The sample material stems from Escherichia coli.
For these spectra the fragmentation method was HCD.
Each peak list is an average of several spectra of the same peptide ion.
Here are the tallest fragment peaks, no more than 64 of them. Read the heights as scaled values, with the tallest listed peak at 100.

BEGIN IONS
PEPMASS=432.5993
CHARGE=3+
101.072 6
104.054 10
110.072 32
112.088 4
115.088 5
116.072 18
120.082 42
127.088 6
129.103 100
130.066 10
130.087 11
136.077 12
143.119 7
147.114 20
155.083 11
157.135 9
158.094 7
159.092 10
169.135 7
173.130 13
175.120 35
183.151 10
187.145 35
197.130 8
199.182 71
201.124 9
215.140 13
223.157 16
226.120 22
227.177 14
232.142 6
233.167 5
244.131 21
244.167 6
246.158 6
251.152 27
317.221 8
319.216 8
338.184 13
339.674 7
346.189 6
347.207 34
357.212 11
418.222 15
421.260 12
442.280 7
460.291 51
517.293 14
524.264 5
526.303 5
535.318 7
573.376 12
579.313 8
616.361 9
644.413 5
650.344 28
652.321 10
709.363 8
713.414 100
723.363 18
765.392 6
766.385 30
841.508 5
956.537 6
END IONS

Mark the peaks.
112.088: imm(R-NH3)
158.094: y1-NH3+
159.092: imm(W)
175.120: y1+
199.182: a2+
227.177: b2+
232.142: y2+
357.212: y6++
418.222: y3+
421.260: y7++
517.293: y4+
526.303: y9-H2O++
535.318: y9++
616.361: y5+
713.414: y6+
841.508: y7+
956.537: y8+

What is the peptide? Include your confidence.
LILDKPVVWGR (prob. 99%)

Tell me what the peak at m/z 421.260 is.
m/z 421.260 = y7++; the last 7 residues (KPVVWGR), charge 2+.

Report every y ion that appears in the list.
y1, y2, y3, y4, y5, y6, y7, y8 and y9.

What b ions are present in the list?
b2.